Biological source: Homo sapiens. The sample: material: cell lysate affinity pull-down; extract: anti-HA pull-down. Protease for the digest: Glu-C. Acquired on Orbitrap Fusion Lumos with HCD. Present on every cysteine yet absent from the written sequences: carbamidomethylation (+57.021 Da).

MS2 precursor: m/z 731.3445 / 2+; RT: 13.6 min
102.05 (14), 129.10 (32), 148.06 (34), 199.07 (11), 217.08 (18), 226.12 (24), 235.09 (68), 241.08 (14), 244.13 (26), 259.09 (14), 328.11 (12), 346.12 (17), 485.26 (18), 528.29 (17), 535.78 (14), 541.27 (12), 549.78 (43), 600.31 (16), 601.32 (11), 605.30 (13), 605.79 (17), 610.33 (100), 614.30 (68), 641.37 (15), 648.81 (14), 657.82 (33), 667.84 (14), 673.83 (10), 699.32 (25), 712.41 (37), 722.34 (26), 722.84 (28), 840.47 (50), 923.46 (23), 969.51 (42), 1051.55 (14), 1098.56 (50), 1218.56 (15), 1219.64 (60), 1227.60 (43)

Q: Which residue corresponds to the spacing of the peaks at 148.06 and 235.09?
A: The residue matching the gap of 87.03 is serine (S), residue mass 87.03.

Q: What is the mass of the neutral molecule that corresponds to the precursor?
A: Computed: 1460.674 Da. Method: (m/z − 1.00728) × 2.

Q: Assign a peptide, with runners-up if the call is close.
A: {"DKQRLAQEEESE": 0.99}

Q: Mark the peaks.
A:
- y1, 148.06
- y2, 235.09
- y10, 1218.56
- y11++, 673.83
- b2, 244.13
- b4, 528.29
- b5, 641.37
- b6, 712.41
- b7, 840.47
- b8, 969.51
- b8++, 485.26
- b9, 1098.56
- b9++, 549.78
- b10, 1227.60
- b10++, 614.30
- b11++, 657.82
- y2-H2O, 217.08
- y3-H2O, 346.12
- b2-H2O, 226.12
- b9-NH3++, 541.27
- b10-H2O++, 605.30
- b10-NH3++, 605.79
- b11-H2O++, 648.81
- precursor-H2O++, 722.34
- precursor-NH3++, 722.84
- EE-H2O internal, 241.08
- EE internal, 259.09
- Imm-E, 102.05